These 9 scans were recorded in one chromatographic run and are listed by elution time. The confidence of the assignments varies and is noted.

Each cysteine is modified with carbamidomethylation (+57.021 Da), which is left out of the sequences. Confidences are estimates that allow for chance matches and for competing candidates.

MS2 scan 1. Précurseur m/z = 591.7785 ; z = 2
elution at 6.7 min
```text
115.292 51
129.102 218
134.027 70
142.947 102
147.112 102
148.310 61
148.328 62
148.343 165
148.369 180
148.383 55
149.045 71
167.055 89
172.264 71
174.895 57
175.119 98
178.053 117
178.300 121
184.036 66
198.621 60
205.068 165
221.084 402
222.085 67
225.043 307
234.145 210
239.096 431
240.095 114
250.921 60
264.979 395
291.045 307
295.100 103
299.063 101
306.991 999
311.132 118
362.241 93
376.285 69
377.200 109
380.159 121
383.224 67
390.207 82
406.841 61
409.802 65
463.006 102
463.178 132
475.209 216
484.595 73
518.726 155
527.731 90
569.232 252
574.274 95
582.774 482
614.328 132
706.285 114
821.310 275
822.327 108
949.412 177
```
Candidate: [Gln->pyro-Glu]-QEGRDHDKSK
Confidence in the match: 0.99
Annotated peaks: 129.102 [y1-H2O]; 147.112 [y1]; 234.145 [y2]; 362.241 [y3]; 475.209 [b8^2]; 518.726 [b9^2]; 569.232 [b5]; 582.774 [precursor-H2O^2]; 614.328 [y5]; 706.285 [b6]; 821.310 [b7]; 949.412 [b8]

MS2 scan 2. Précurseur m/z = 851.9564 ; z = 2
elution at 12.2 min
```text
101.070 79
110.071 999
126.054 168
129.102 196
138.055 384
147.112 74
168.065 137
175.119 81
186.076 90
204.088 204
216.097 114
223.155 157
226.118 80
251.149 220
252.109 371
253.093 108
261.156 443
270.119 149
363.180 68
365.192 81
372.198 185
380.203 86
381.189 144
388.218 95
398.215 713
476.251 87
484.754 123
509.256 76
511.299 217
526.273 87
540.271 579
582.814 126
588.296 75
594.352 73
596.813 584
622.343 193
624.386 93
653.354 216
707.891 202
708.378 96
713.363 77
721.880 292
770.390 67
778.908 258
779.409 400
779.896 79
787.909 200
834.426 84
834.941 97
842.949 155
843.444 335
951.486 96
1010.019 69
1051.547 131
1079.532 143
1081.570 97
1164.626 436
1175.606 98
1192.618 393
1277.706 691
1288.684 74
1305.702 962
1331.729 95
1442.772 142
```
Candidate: SQRHLGGSQQLLHNK
Confidence in the match: 0.99
Annotated peaks: 101.070 [imm. Q]; 110.071 [imm. H]; 129.102 [y1-H2O]; 147.112 [y1]; 216.097 [b2]; 223.155 [internal-HL-CO]; 251.149 [internal-HL]; 252.109 [internal-HN]; 261.156 [y2]; 365.192 [internal-LHN]; 372.198 [b3]; 380.203 [y3-H2O]; 381.189 [y3-NH3]; 398.215 [y3]; 509.256 [b4]; 511.299 [y4]; 540.271 [b10^2]; 588.296 [b11-NH3^2]; 596.813 [b11^2]; 622.343 [b5]; 624.386 [y5]; 653.354 [b12^2]; 713.363 [b13-NH3^2]; 721.880 [b13^2]; 770.390 [b14-NH3^2]; 778.908 [b14^2]; 779.409 [b14^2 M+1]; 842.949 [precursor-H2O^2]; 843.444 [precursor-NH3^2]; 951.486 [b9]; 1079.532 [b10]; 1081.570 [y10]; 1164.626 [a11]; 1175.606 [b11-NH3]; 1192.618 [b11]; 1277.706 [a12]; 1288.684 [b12-NH3]; 1305.702 [b12]; 1331.729 [y12]; 1442.772 [b13]

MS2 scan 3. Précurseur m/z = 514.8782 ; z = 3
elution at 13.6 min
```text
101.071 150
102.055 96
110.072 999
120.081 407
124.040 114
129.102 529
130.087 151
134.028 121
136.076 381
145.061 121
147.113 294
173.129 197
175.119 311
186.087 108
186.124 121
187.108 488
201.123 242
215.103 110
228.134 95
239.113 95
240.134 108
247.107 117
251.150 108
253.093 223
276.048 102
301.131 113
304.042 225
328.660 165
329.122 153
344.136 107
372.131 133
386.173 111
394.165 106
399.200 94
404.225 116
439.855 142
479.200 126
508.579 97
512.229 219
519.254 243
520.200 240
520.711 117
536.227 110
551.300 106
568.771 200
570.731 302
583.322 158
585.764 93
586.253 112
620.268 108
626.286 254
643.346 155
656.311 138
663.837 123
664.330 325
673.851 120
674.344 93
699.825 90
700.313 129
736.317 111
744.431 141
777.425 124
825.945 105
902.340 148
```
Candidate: not identified

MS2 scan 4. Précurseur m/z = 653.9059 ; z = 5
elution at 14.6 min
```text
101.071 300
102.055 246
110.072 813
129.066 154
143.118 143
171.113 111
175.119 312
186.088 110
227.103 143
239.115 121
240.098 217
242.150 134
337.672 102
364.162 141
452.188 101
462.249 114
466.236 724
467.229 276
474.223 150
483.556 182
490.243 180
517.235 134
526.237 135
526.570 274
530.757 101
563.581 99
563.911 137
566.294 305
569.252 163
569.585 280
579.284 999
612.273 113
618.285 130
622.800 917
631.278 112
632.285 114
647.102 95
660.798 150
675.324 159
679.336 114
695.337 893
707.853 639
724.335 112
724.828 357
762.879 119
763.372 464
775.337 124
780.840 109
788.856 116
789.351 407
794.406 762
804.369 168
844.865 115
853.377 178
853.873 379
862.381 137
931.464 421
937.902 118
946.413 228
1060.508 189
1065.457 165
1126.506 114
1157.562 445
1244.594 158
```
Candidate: QQLHGQEQGHHGQEEQGLSPEHVEVYER
Confidence in the match: 0.90
Annotated peaks: 101.071 [a1]; 102.055 [imm. E]; 110.072 [imm. H]; 143.118 [internal-GL-CO]; 171.113 [internal-GL]; 175.119 [y1]; 186.088 [internal-GQ]; 227.103 [internal-PE]; 239.115 [b2-H2O]; 240.098 [b2-NH3]; 242.150 [internal-QL]; 337.672 [b6-H2O^2]; 364.162 [internal-PEH]; 452.188 [internal-HGQE]; 466.236 [y7^2]; 467.229 [y3]; 490.243 [b4-NH3]; 530.757 [y8^2]; 566.294 [y4]; 579.284 [y9^2]; 622.800 [y10^2]; 632.285 [b11-NH3^2]; 660.798 [b12-NH3^2]; 675.324 [b6-NH3]; 679.336 [y11^2]; 695.337 [y5]; 707.853 [y12^2]; 724.335 [b13-H2O^2]; 724.828 [b13-NH3^2]; 762.879 [y13-H2O^2]; 763.372 [y13-NH3^2]; 788.856 [b14-H2O^2]; 789.351 [b14-NH3^2]; 794.406 [y6]; 804.369 [b7-NH3]; 853.377 [b15-H2O^2]; 853.873 [b15-NH3^2]; 862.381 [b15^2]; 931.464 [y7]; 946.413 [b17-NH3^2]; 1060.508 [y8]; 1126.506 [b10-NH3]; 1157.562 [y9]; 1244.594 [y10]

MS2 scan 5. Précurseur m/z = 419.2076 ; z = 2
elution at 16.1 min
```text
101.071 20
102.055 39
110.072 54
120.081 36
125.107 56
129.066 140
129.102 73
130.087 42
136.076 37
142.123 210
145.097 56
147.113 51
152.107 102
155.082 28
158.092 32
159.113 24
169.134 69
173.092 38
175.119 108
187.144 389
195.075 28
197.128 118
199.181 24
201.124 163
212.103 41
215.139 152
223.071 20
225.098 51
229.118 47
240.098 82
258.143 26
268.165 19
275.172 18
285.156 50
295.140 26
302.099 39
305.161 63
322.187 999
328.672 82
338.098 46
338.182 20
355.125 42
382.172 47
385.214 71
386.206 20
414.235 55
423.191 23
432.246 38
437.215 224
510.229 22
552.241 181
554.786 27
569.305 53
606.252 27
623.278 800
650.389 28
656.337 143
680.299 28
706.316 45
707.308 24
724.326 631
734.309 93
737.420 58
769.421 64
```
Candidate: LTADDFR
Confidence in the match: 0.98
Annotated peaks: 120.081 [imm. F]; 145.097 [internal-TA-CO]; 155.082 [internal-TA-H2O]; 158.092 [y1-NH3]; 173.092 [internal-TA]; 175.119 [y1]; 187.144 [a2]; 197.128 [b2-H2O]; 215.139 [b2]; 268.165 [b3-H2O]; 302.099 [internal-ADD]; 305.161 [y2-NH3]; 322.187 [y2]; 437.215 [y3]; 552.241 [y4]; 606.252 [y5-NH3]; 623.278 [y5]; 706.316 [y6-H2O]; 724.326 [y6]

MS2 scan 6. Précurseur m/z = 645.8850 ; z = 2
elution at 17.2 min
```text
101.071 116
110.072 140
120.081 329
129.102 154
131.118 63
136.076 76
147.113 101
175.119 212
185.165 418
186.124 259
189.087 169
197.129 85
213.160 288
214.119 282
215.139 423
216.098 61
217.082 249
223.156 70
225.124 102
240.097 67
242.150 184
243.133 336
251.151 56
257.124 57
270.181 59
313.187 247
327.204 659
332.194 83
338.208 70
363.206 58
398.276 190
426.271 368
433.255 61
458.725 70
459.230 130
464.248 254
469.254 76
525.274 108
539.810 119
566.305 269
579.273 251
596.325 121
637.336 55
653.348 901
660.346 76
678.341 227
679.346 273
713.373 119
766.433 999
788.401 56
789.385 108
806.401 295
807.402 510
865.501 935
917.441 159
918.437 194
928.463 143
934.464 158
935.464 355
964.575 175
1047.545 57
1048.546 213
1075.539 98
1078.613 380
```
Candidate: LVNVVLGAHNVR
Confidence in the match: 0.99
Annotated peaks: 110.072 [imm. H]; 175.119 [y1]; 185.165 [a2]; 186.124 [internal-VN-CO]; 213.160 [b2]; 214.119 [internal-VN]; 242.150 [internal-LGA]; 270.181 [internal-VLG]; 313.187 [internal-VNV]; 327.204 [b3]; 398.276 [a4]; 426.271 [b4]; 433.255 [y8^2]; 539.810 [y10^2]; 596.325 [y5]; 653.348 [y6]; 766.433 [y7]; 865.501 [y8]; 964.575 [y9]; 1078.613 [y10]

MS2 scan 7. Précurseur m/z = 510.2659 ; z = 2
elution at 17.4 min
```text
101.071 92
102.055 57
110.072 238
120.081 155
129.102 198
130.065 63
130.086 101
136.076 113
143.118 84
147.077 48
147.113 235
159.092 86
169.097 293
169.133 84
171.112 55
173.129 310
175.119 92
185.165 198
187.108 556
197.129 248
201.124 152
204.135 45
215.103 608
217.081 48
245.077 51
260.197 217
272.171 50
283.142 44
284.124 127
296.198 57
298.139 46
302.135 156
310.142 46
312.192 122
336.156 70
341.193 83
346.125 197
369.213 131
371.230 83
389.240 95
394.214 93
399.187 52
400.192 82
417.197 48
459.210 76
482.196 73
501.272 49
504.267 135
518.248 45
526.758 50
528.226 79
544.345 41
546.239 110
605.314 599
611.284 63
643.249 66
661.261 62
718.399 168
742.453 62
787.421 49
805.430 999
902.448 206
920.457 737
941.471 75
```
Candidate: VDSLTDEIK
Confidence in the match: 0.99
Annotated peaks: 102.055 [imm. E]; 129.102 [y1-H2O]; 130.086 [y1-NH3]; 147.113 [y1]; 173.129 [internal-SL-CO]; 187.108 [a2]; 201.124 [internal-SL]; 215.103 [b2]; 217.081 [internal-TD]; 245.077 [internal-DE]; 260.197 [y2]; 284.124 [b3-H2O]; 302.135 [b3]; 346.125 [internal-TDE]; 371.230 [y3-H2O]; 389.240 [y3]; 394.214 [y7-H2O^2]; 417.197 [internal-DSLT]; 459.210 [internal-LTDE]; 504.267 [y4]; 605.314 [y5]; 718.399 [y6]; 787.421 [y7-H2O]; 805.430 [y7]; 902.448 [y8-H2O]; 920.457 [y8]

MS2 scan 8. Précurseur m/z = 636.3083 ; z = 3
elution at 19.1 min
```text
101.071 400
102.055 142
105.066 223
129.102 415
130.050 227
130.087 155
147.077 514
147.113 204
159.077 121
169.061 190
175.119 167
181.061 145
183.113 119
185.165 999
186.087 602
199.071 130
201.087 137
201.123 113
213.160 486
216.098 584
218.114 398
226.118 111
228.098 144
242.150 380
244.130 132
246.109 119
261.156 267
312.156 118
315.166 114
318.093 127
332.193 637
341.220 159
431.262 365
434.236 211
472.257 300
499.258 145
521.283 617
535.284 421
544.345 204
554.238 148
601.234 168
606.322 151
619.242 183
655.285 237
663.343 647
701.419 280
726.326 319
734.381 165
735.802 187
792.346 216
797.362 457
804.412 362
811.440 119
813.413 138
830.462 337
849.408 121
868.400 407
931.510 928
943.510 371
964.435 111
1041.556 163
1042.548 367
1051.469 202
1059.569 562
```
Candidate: SASLQQQISDDAGATTSAR
Confidence in the match: 0.99
Annotated peaks: 101.071 [imm. Q]; 159.077 [b2]; 175.119 [y1]; 218.114 [a3]; 228.098 [b3-H2O]; 246.109 [b3]; 434.236 [y4]; 535.284 [y5]; 606.322 [y6]; 663.343 [y7]; 734.381 [y8]; 849.408 [y9]; 964.435 [y10]; 1051.469 [y11]

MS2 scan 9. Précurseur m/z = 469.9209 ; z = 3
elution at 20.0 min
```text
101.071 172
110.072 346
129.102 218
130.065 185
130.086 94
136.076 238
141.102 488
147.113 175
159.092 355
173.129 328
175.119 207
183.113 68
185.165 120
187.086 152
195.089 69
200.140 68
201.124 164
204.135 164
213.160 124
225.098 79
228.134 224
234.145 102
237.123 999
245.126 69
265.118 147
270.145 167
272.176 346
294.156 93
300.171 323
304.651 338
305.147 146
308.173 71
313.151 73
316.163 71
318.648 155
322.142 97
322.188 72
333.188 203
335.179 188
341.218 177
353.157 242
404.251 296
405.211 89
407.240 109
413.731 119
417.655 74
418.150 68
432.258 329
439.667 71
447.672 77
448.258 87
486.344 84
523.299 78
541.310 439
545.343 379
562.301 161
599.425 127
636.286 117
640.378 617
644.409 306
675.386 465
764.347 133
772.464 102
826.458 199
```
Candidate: HSQPWQVLVASR
Confidence in the match: 0.99
Annotated peaks: 101.071 [imm. Q]; 110.072 [imm. H]; 159.092 [imm. W]; 175.119 [y1]; 225.098 [b2]; 245.126 [y2-NH3]; 313.151 [internal-SQP]; 316.163 [y3-NH3]; 318.648 [b5^2]; 333.188 [y3]; 341.218 [internal-QVL]; 353.157 [b3]; 432.258 [y4]; 545.343 [y5]; 636.286 [b5]; 644.409 [y6]; 764.347 [b6]; 772.464 [y7]
Apparently also in the isolation window: LWVHGLSK (2+, m/z 470.27): 147.113 [y1]; 234.145 [y2]; 300.171 [b2]; 404.251 [y4]; 541.310 [y5]; 640.378 [y6]; 826.458 [y7]

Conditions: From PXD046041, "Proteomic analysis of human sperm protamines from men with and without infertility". Organism of origin: Homo sapiens. Conditions of this sample: material: sperm; extract: acid-extracted protamines, gel bands of protamine 1 and 2. Protein digestion was performed with trypsin. Analysis was carried out on Orbitrap Fusion Lumos.